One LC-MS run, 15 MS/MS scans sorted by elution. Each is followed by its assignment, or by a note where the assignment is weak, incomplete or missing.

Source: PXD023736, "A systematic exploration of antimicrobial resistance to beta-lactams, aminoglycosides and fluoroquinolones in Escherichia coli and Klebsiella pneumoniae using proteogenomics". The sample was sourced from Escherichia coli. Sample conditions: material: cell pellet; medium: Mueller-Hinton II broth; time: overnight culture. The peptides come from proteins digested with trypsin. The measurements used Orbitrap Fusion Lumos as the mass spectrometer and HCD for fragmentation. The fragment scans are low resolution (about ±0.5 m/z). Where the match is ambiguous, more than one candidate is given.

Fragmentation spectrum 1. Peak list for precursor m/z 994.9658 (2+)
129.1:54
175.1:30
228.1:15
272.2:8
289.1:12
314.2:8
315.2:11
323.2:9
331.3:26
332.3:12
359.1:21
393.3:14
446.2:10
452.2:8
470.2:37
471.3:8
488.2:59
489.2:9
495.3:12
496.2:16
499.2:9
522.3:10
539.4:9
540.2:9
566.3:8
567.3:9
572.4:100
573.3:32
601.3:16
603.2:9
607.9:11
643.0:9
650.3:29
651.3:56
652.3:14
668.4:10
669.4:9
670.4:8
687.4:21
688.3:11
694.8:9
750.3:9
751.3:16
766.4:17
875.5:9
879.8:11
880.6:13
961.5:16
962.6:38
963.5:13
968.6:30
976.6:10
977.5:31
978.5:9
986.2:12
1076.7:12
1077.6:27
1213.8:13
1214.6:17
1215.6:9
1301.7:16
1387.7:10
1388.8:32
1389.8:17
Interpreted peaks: 175.1 -> y1 +R; 289.1 -> y2 +N; 572.4 -> y5 +GLI; 687.4 -> y6 +N(deam); 875.5 -> y8 +ST; 962.6 -> y9 +S; 1077.6 -> y10 +D; 539.4 -> y10²⁺; 1214.6 -> y11 +H; 607.9 -> y11²⁺; 1301.7 -> y12 +S; 651.3 -> y12²⁺; 1388.8 -> y13 +S; 694.8 -> y13²⁺; 751.3 -> y14²⁺ +I; 359.1 -> b3 +DDK; 488.2 -> b4 +E; 601.3 -> b5 +I; 272.2 -> y2-NH3; 470.2 -> b4-H2O; 331.3 -> a3; 986.2 -> prec-H2O²⁺; 489.2 -> b4 iso1; 573.3 -> y5 iso1; 963.5 -> y9 iso1; 1215.6 -> y11 iso1; 1389.8 -> y13 iso1
Putative peptide: DDKEISSHDSSTN(deam)GLINR (highly likely, 95%)
Modifications: deamidation on N13 | Chemical formula: C79H129N25O35 | Measured neutral mass: 1987.917 Da | Order not fixed by the main ion series: D1-K3, S11-T12, G14-I16

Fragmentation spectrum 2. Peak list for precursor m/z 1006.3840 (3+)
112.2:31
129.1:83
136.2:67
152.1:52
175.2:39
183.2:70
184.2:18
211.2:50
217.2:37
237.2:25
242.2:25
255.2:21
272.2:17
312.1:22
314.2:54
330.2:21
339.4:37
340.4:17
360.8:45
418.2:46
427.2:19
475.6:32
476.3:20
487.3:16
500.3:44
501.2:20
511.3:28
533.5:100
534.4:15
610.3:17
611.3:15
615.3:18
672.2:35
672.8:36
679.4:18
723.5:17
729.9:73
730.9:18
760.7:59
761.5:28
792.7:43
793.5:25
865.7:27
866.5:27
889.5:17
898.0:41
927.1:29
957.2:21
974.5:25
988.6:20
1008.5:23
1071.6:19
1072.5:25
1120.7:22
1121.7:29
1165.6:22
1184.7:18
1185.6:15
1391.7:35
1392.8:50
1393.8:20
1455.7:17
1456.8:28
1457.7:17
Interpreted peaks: 175.2 -> y1 +R; 272.2 -> y2 +P; 500.3 -> y4 +PM; 1165.6 -> y9; 476.3 -> b3 +RRY; 360.8 -> b5²⁺ +ED; 418.2 -> b6²⁺ +D; 475.6 -> b7²⁺ +D; 533.5 -> b8²⁺ +D; 729.9 -> b11²⁺ +YDD; 1072.5 -> b16²⁺; 255.2 -> y2-NH3; 129.1 -> a1; 672.2 -> b10²⁺ or b15³⁺; 136.2 -> Y immonium; 501.2 -> y4 iso1
Putative peptide: RRYEDDDDYDDYDDYEDEEPMPR isolated at M+1 (almost certain, 99%)
Modifications: none | Chemical formula: C125H170N32O54S | Measured neutral mass: 3016.130 Da (M+1 peak) | Order not fixed by the main ion series: R1-Y3, E4-D5, Y9-D11, Y12-D14, Y15-E16, D17-E19, P20-M21

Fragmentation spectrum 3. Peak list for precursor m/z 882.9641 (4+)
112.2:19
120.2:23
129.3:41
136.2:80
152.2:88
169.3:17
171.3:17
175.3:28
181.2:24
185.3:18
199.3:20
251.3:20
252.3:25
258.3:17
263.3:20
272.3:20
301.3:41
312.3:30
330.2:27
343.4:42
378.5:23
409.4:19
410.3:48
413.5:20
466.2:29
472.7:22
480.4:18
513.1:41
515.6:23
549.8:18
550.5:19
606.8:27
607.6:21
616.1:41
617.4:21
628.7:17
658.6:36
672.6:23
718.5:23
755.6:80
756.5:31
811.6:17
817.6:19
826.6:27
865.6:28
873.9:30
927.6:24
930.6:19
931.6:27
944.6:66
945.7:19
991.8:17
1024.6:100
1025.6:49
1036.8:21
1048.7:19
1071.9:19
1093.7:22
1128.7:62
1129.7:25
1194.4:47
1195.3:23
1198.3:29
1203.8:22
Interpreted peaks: 175.3 -> y1 +R; 658.6 -> y6; 755.6 -> y7 +P; 378.5 -> y7²⁺; 826.6 -> y8 +A; 927.6 -> y9 +T; 1024.6 -> y10 +P; 513.1 -> y10²⁺; 1036.8 -> y19²⁺; 171.3 -> b2 +AV; 480.4 -> b5 +TAH; 718.5 -> b7 +HT; 817.6 -> b8 +V; 409.4 -> b8²⁺; 930.6 -> b9 +L; 515.6 -> b10²⁺ +V; 616.1 -> b12²⁺ +SN; 1194.4 -> b22-H2O²⁺; 272.3 -> y2 or b3; 343.4 -> y3 or b4; 672.6 -> b13²⁺ or y18³⁺; 136.2 -> Y immonium; 756.5 -> y7 iso1; 1025.6 -> y10 iso1
Putative peptide: AVTAHHTVLVSNIIGVERNEYTVPTAPAEDAPR isolated at M+1 (about even, 45%); or AVTAHHTVLVSNIIGVERN(deam)EYTVPTAPAEDAPR (less likely, 25%); or AVTAHHTVLVSN(deam)IIGVERNEYTVPTAPAEDAPR (less likely, 10%); or other (less likely, 20%)
Measured neutral mass: 3527.827 Da (M+1 peak)

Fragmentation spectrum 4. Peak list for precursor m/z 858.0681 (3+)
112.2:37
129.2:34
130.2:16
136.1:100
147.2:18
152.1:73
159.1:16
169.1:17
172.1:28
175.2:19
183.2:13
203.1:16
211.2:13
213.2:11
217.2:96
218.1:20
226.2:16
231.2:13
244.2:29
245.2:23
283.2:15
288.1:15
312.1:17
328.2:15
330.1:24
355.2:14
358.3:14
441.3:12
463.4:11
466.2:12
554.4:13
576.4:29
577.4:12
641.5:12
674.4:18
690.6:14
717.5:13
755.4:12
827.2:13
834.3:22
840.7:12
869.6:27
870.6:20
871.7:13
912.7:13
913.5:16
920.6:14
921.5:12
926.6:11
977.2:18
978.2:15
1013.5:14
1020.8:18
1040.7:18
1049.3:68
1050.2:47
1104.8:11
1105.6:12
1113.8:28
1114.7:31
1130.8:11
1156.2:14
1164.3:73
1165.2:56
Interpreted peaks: 175.2 -> y1 +R; 466.2 -> y3 +MC(cam); 576.4 -> y9²⁺; 690.6 -> y11²⁺ +ID; 869.6 -> y15²⁺; 977.2 -> y17²⁺ +NT; 1020.8 -> y18²⁺ +S; 1049.3 -> y19²⁺ +G; 1113.8 -> y20²⁺ +E; 1164.3 -> y21²⁺ +T; 328.2 -> b3-H2O; 217.2 -> a2; 834.3 -> b8 or y14²⁺
Putative peptide: MITEGSNTASAEIDRVSTLEMC(cam)R isolated at M+1 (more likely than not, 70%); or MITEGSN(deam)TASAEIDRVSTLEMC(cam)R (less likely, 15%)
Measured neutral mass: 2571.182 Da (M+1 peak)

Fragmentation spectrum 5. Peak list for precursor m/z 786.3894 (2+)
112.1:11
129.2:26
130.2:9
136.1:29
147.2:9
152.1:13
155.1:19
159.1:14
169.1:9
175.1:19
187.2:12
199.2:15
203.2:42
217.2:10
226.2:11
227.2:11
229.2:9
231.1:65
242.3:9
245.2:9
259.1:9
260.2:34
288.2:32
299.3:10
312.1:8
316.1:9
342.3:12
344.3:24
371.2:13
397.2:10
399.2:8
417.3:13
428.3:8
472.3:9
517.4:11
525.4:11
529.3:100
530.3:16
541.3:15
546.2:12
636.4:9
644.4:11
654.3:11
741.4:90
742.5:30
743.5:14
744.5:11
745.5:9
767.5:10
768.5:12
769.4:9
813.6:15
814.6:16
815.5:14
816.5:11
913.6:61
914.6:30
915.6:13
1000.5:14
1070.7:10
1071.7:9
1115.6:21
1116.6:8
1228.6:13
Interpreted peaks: 175.1 -> y1 +R; 472.3 -> y4 +PLS; 529.3 -> y5 +G; 644.4 -> y6 +N(deam); 741.4 -> y7 +P; 371.2 -> y7²⁺; 913.6 -> y9 +GD; 1000.5 -> y10 +S; 1115.6 -> y11 +D; 1228.6 -> y12 +L; 231.1 -> b2 +VM; 344.3 -> b3 +I; 245.2 -> y2-NH3; 203.2 -> a2; 530.3 -> y5 iso1; 742.5 -> y7 iso1; 914.6 -> y9 iso1; 1116.6 -> y11 iso1
Putative peptide: VMILDSGDPN(deam)GPLSR (almost certain, 98%)
Modifications: deamidation on N10 | Chemical formula: C66H110N18O24S | Measured neutral mass: 1570.764 Da | Order not fixed by the main ion series: V1-M2, G7-D8, P12-S14

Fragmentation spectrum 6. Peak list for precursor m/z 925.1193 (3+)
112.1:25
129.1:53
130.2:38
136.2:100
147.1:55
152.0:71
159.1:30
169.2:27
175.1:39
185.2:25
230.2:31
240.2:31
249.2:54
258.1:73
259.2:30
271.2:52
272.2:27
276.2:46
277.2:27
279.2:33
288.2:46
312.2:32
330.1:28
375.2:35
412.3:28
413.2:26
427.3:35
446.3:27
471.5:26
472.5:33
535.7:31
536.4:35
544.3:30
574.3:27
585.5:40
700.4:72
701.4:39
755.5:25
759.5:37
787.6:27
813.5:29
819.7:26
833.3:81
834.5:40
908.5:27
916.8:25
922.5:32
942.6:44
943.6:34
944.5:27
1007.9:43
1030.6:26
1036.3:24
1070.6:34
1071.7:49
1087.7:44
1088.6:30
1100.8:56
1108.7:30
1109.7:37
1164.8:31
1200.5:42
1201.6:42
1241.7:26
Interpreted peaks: 147.1 -> y1 +K; 276.2 -> y2 +E; 375.2 -> y3 +V; 446.3 -> y4 +A; 574.3 -> y5 +Q; 759.5 -> y7 +GQ; 922.5 -> y8 +Y; 1108.7 -> y9 +W; 535.7 -> y14³⁺; 916.8 -> y16²⁺ +Q(deam)V; 288.2 -> b2 +MR; 585.5 -> b5 +PSL; 813.5 -> b7 +DI; 942.6 -> b8 +E; 1071.7 -> b9 +Q(deam); 536.4 -> b9²⁺; 1241.7 -> b11 +VA; 833.3 -> b15²⁺; 1007.9 -> b17²⁺ +WY; 1100.8 -> b19²⁺ +GQ; 1164.8 -> b20²⁺ +Q; 1200.5 -> b21²⁺ +A; 129.1 -> y1-H2O; 271.2 -> b2-NH3; 700.4 -> b6 or b13²⁺; 136.2 -> Y immonium; 159.1 -> W immonium; 943.6 -> b8 iso1
Putative peptide: MRPSLDIEQ(deam)VATGEHWYGQQAVEK (more likely than not, 65%); or MRPSLDIEQVATGEHWYGQQAVEK isolated at M+1 (less likely, 25%)
Measured neutral mass: 2772.336 Da

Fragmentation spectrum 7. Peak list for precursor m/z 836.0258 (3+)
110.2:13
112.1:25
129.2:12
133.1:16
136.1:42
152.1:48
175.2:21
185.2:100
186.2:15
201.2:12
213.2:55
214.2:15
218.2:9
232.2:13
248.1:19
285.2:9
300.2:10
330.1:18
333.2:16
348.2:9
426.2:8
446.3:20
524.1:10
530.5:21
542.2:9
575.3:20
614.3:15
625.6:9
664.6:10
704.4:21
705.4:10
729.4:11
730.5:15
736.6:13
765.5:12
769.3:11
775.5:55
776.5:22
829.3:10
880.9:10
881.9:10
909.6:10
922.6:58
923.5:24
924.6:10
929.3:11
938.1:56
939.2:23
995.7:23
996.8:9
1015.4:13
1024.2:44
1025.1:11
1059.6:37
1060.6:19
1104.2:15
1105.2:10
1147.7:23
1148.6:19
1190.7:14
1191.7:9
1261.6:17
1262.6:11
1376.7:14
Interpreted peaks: 175.2 -> y1 +R; 232.2 -> y2 +G; 333.2 -> y3 +T; 446.3 -> y4 +L; 575.3 -> y5 +E; 704.4 -> y6 +E; 775.5 -> y7 +A; 922.6 -> y8 +F; 1059.6 -> y9 +H; 530.5 -> y9²⁺; 1190.7 -> y10 +M; 1261.6 -> y11 +A; 1376.7 -> y12 +D; 880.9 -> y15²⁺ +SHC(cam); 909.6 -> y16²⁺ +G; 938.1 -> y17²⁺ +G; 995.7 -> y18²⁺ +N(deam); 1024.2 -> y19²⁺ +G; 1104.2 -> y20²⁺ +C(cam); 736.6 -> y20³⁺; 1147.7 -> y21²⁺ +S; 765.5 -> y21³⁺; 213.2 -> b2 +VL; 300.2 -> b3 +S; 729.4 -> b8-NH3; 185.2 -> a2; 614.3 -> b6-H2O or b12-H2O²⁺; 110.2 -> H immonium; 705.4 -> y6 iso1; 776.5 -> y7 iso1; 923.5 -> y8 iso1; 1060.6 -> y9 iso1; 1191.7 -> y10 iso1; 1262.6 -> y11 iso1
Putative peptide: VLSC(cam)GN(deam)GGSHC(cam)DAMHFAEELTGR (highly likely, 90%)
Modifications: carbamidomethylation on C4, deamidation on N6 and carbamidomethylation on C11 | Chemical formula: C101H156N32O37S3 | Measured neutral mass: 2505.056 Da | Order not fixed by the main ion series: V1-L2, S9-C11

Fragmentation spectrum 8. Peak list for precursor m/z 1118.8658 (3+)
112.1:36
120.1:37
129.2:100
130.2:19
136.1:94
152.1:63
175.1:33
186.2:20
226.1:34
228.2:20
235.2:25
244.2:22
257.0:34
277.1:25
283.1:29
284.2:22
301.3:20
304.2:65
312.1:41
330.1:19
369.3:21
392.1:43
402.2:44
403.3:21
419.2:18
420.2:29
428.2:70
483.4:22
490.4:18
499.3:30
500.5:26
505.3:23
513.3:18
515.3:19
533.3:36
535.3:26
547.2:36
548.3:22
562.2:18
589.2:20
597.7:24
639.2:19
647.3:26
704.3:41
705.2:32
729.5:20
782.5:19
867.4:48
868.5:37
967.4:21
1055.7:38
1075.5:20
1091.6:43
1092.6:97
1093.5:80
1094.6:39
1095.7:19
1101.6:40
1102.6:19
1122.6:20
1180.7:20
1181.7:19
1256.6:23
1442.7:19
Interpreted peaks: 175.1 -> y1 +R; 304.2 -> y2 +E; 419.2 -> y3 +D; 533.3 -> y4 +N; 1093.5 -> y9; 547.2 -> y9²⁺; 1256.6 -> y10 +Y; 1442.7 -> y12 +GE; 228.2 -> b2 +VK; 505.3 -> b9²⁺; 597.7 -> b11²⁺ +LA; 704.3 -> b13²⁺ +VD; 402.2 -> y3-NH3; 515.3 -> y4-H2O; 1075.5 -> y9-H2O; 420.2 -> b4-H2O or b7²⁺; 562.2 -> b15³⁺ or b10²⁺; 120.1 -> F immonium; 136.1 -> Y immonium; 1094.6 -> y9 iso1
Putative peptide: VKPIRDENGLAVDFEIDGEYPQYGN(deam)NDER isolated at M+1 (more likely than not, 75%); or VKPIRDENGLAVDFEIDGEYPQYGNN(deam)DER isolated at M+1 (less likely, 10%); or other (less likely, 15%)
Measured neutral mass: 3353.576 Da (M+1 peak)

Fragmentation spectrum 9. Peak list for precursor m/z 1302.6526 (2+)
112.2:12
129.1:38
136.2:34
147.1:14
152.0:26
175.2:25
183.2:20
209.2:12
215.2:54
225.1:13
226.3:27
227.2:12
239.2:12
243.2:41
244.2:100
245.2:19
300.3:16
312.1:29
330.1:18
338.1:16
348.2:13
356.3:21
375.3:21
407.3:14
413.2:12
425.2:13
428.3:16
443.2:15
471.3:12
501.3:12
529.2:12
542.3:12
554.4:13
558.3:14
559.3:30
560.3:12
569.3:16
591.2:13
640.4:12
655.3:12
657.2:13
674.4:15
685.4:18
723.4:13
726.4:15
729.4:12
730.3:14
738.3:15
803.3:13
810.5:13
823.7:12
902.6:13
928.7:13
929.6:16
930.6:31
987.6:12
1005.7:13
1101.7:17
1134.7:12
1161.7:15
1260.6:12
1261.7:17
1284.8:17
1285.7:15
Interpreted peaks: 147.1 -> y1 +K; 244.2 -> y2 +P; 375.3 -> y3 +M; 559.3 -> y5 +IA; 674.4 -> y6 +D; 243.2 -> b2 +EI; 356.3 -> b3 +L; 443.2 -> b4 +S; 1260.6 -> b11; 129.1 -> y1-H2O; 226.3 -> y2-H2O; 428.3 -> y4-H2O; 542.3 -> y5-NH3; 225.1 -> b2-H2O; 425.2 -> b4-H2O; 554.4 -> b5-H2O; 685.4 -> b6-H2O; 215.2 -> a2; 136.2 -> Y immonium; 560.3 -> y5 iso1
Putative peptide: EILSEMGYTHVENAGGLKDIAMPK isolated at M+1 (highly likely, 90%)
Modifications: none | Chemical formula: C113H183N29O37S2 | Measured neutral mass: 2603.291 Da (M+1 peak) | Order not fixed by the main ion series: E1-I2, E5-V11, E12-K18, I20-A21

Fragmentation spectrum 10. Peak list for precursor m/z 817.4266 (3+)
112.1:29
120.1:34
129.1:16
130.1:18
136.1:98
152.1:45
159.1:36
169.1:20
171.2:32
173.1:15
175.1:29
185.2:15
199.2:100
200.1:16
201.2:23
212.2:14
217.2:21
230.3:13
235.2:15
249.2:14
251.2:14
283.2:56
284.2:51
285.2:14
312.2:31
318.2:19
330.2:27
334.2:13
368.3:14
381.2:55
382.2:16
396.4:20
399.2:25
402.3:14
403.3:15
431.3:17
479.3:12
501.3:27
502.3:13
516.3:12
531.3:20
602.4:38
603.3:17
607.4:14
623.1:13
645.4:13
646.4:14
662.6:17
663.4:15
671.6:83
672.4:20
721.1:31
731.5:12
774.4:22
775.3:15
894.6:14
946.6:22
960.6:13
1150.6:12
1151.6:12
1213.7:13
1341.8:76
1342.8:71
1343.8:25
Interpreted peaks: 152.1 -> y2²⁺ +RK; 402.3 -> y3 +V; 531.3 -> y4 +E; 646.4 -> y5 +D; 946.6 -> y8 +GKD; 623.1 -> y11²⁺ +NAL; 1341.8 -> y12 +P; 671.6 -> y12²⁺; 721.1 -> y13²⁺ +V; 199.2 -> b2 +(+26)-DG; 312.2 -> b3 +I; 399.2 -> b4 +S; 960.6 -> b18²⁺; 129.1 -> y1-H2O; 130.1 -> y1-NH3; 645.4 -> b6-H2O; 171.2 -> a2; 381.2 -> b4-H2O or y6²⁺; 120.1 -> F immonium; 136.1 -> Y immonium; 1342.8 -> y12 iso1
Putative peptide: (+26)-DGISYTFSIVPNALGKDDEVRK (highly likely, 85%); or other (less likely, 15%)
Modifications: an acetaldehyde adduct on the N-terminus | Measured neutral mass: 2449.258 Da | Order not fixed by the main ion series: D1-G2, Y5-I9, N12-L14, G15-D17, R21-K22

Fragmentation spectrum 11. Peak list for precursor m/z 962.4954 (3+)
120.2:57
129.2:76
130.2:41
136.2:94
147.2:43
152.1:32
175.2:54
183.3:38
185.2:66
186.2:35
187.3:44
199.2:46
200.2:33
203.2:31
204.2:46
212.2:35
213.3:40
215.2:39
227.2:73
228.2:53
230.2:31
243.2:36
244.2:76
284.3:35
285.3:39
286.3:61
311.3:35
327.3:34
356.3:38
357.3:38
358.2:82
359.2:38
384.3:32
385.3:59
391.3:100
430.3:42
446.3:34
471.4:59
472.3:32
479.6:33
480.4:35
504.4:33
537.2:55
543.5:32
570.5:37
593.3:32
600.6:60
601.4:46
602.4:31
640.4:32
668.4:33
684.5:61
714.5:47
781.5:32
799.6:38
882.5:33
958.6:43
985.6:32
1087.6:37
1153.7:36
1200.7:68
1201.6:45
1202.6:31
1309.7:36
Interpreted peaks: 175.2 -> y1 +R; 385.3 -> y3 +PI; 570.5 -> y5 +GK; 684.5 -> y6 +N; 799.6 -> y7 +D; 985.6 -> y8 +W; 185.2 -> b2 +IA; 958.6 -> b8; 1200.7 -> b10 +LE; 1201.6 -> b10 iso1
Putative peptide: IADRMEQNLELLATAETWDNGKPIR isolated at M+1 (almost certain, 98%)
Modifications: none | Chemical formula: C124H202N36O41S | Measured neutral mass: 2884.464 Da (M+1 peak) | Order not fixed by the main ion series: I1-A2, D3-N8, L9-E10, L11-T17, G21-K22, P23-I24

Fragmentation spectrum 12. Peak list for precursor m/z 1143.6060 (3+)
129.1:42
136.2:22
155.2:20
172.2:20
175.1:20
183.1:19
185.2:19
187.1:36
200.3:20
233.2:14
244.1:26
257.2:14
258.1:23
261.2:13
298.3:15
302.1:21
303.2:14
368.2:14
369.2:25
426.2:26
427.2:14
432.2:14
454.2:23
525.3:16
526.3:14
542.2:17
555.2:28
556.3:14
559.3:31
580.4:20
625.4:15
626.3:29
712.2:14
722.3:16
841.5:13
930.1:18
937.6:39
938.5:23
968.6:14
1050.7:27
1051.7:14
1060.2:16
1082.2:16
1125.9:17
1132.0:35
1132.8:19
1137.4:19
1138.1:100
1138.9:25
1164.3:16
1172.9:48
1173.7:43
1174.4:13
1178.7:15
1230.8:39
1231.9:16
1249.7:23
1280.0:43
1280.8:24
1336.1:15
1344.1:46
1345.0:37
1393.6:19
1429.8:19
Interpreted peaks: 175.1 -> y1 +R; 559.3 -> y5; 722.3 -> y6 +Y; 937.6 -> y8 +SQ; 1050.7 -> y9 +L; 1178.7 -> y10 +Q; 1249.7 -> y11 +A; 1172.9 -> y20²⁺; 1230.8 -> y21²⁺ +D; 1280.0 -> y22²⁺ +V; 1344.1 -> y23²⁺ +K; 1429.8 -> y25²⁺ +AV; 200.3 -> b2 +QA; 257.2 -> b3 +G; 129.1 -> b3²⁺; 1164.3 -> y20-H2O²⁺; 183.1 -> b2-NH3; 368.2 -> b4-H2O; 369.2 -> b4-NH3; 555.2 -> b6-NH3; 626.3 -> b7-NH3; 968.6 -> b18-H2O²⁺; 172.2 -> a2; 625.4 -> b7-H2O or y11²⁺; 136.2 -> Y immonium; 938.5 -> y8 iso1; 1051.7 -> y9 iso1
Putative peptide: QAGEGEAVKVDLN(deam)RPMKEILAQLSQYPVSTR (more likely than not, 70%); or QAGEGEAVKVDLNRPMKEILAQLSQYPVSTR isolated at M+1 (less likely, 20%)
Measured neutral mass: 3427.796 Da

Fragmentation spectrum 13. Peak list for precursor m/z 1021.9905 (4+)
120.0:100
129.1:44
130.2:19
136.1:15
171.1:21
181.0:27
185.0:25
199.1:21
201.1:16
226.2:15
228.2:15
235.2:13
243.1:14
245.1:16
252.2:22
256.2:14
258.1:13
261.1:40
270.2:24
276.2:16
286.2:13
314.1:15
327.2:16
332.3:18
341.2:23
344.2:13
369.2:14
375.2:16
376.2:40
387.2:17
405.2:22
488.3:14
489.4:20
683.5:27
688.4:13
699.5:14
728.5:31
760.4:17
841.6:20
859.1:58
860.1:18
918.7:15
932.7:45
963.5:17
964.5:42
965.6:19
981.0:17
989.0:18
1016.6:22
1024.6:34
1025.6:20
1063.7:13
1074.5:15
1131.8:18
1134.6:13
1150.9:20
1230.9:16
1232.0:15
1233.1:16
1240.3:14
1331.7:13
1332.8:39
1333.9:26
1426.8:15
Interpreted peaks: 261.1 -> y2 +NK; 376.2 -> y3 +N(deam); 489.4 -> y4 +L; 760.4 -> y7 +AEA; 964.5 -> y9 +GF; 1063.7 -> y10 +V; 1134.6 -> y11 +A; 1332.8 -> y13 +PT; 258.1 -> b3 +AAD; 859.1 -> b15²⁺; 932.7 -> b16²⁺ +F; 989.0 -> b17²⁺ +L; 1024.6 -> b18²⁺ +A; 1074.5 -> b19²⁺ +V; 1131.8 -> b20²⁺ +D; 918.7 -> b24³⁺; 129.1 -> y1-H2O; 243.1 -> y2-H2O; 344.2 -> a4; 120.0 -> F immonium; 965.6 -> y9 iso1; 1333.9 -> y13 iso1
Putative peptide: AADNKKPVNSWTC(cam)EDFLAVDESFQPTAVGFAEALN(deam)NK (more likely than not, 80%); or other (less likely, 20%)
Measured neutral mass: 4083.933 Da

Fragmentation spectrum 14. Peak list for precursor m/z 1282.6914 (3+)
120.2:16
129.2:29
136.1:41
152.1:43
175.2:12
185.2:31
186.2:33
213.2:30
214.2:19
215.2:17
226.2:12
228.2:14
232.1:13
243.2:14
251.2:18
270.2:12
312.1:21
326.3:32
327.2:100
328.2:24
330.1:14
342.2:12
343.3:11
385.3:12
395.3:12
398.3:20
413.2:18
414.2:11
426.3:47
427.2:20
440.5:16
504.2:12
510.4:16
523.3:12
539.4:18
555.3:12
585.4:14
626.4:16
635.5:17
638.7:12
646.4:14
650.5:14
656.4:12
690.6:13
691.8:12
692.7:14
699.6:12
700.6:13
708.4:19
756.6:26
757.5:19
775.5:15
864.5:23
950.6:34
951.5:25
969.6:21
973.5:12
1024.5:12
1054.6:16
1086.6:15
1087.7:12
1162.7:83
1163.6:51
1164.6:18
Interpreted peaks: 175.2 -> y1 +R; 232.1 -> y2 +G; 523.3 -> y4 +YQ; 951.5 -> y8; 1163.6 -> y10 +PD; 646.4 -> y11²⁺ +K; 864.5 -> y15²⁺; 213.2 -> b2 +VI; 327.2 -> b3 +N; 426.3 -> b4 +V; 539.4 -> b5 +I; 1054.6 -> b10; 1162.7 -> b32³⁺; 342.2 -> y3-H2O; 185.2 -> a2; 398.3 -> a4; 969.6 -> y17²⁺ or y26³⁺; 136.1 -> Y immonium; 1164.6 -> y10 iso1
Putative peptide: VINVINGKTDTLLEIAVLPLDSYAKPDIEAN(deam)YQGR isolated at M+2 (about even, 45%); or VINVIN(deam)GKTDTLLEIAVLPLDSYAKPDIEANYQGR isolated at M+2 (less likely, 30%); or VINVINGKTDTLLEIAVLPLDSYAKPDIEANYQGR isolated at M+3 (less likely, 15%)
Measured neutral mass: 3845.052 Da (M+2 peak)

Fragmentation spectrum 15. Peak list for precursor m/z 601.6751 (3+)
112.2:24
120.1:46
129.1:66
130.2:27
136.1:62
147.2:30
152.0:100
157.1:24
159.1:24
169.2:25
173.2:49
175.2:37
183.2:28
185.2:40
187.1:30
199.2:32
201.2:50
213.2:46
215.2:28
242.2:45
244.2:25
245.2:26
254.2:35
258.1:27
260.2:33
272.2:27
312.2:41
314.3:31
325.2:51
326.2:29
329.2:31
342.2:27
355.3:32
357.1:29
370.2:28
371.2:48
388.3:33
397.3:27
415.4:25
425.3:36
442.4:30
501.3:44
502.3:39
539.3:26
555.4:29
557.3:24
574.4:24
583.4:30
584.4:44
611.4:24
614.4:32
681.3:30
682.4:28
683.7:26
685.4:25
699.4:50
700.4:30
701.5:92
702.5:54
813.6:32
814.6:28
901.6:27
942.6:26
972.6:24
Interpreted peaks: 147.2 -> y1 +K; 260.2 -> y2 +L; 388.3 -> y3 +Q; 501.3 -> y4 +I; 614.4 -> y5 +L; 701.5 -> y6 +S; 814.6 -> y7 +I; 901.6 -> y8 +S; 972.6 -> y9 +A; 329.2 -> b3 +QSL; 557.3 -> b5 +ID; 699.4 -> b7 +AA; 129.1 -> y1-H2O; 242.2 -> y2-H2O; 370.2 -> y3-H2O; 425.3 -> b4-NH3; 539.3 -> b5-H2O; 611.4 -> b6-NH3; 681.3 -> y13²⁺ or b7-H2O; 700.4 -> b7 iso1; 702.5 -> y6 iso1
Putative peptide: QSLIDAAMASISLIQLK isolated at M+1 (almost certain, 99%)
Modifications: none | Chemical formula: C79H140N20O25S | Measured neutral mass: 1802.003 Da (M+1 peak) | Order not fixed by the main ion series: Q1-L3, I4-D5